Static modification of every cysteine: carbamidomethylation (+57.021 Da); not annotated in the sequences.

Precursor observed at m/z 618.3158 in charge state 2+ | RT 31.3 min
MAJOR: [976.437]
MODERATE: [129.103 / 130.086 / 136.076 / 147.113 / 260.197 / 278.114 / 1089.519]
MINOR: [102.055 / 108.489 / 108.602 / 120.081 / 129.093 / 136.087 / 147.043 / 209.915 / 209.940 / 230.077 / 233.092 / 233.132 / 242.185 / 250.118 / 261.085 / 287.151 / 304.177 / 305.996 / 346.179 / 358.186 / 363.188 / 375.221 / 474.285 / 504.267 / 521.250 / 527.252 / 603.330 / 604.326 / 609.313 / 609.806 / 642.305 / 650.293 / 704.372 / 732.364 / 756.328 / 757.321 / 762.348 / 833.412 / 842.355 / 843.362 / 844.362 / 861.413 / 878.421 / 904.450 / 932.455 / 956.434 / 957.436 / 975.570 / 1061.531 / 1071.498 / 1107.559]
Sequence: FRAVEEEDLK (confident, 99%)
Chemical formula: C54H86N14O19
Calculated monoisotopic mass: 1234.6194 Da
Mass error: -1.9 ppm
Protein match: Cystatin domain-containing protein (CD630_05870, Q189C9)
Position in protein: 11-20
Species: Clostridioides difficile
Assigned peaks: 976.437 [b8+] | 260.197 [y2+] | 147.113 [y1+] | 129.103 [y1-H2O+] | 130.086 [y1-NH3+] | 1089.519 [b9+] | 732.364 [b6+] | 861.413 [b7+] | 603.330 [b5+] | 287.151 [b2-NH3+] | 242.185 [y2-H2O+] | 375.221 [b3+] | 120.081 [immonium F] | 932.455 [y8+] | 304.177 [b2+] | 474.285 [b4+] | 833.412 [a7+] | 1071.498 [b9-H2O+] | 609.313 [precursor-H2O++] | 704.372 [a6+] | 358.186 [b3-NH3+] | 102.055 [immonium E] | 609.806 [precursor-NH3++] | 1061.531 [a9+] | 504.267 [y4+] | 762.348 [y6+]

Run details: The sample comes from Clostridioides difficile 630. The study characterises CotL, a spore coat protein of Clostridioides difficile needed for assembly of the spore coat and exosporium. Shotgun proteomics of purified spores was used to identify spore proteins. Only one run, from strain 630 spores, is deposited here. Proteins were digested with trypsin. Mass spectrometer Q Exactive HF, fragmentation HCD.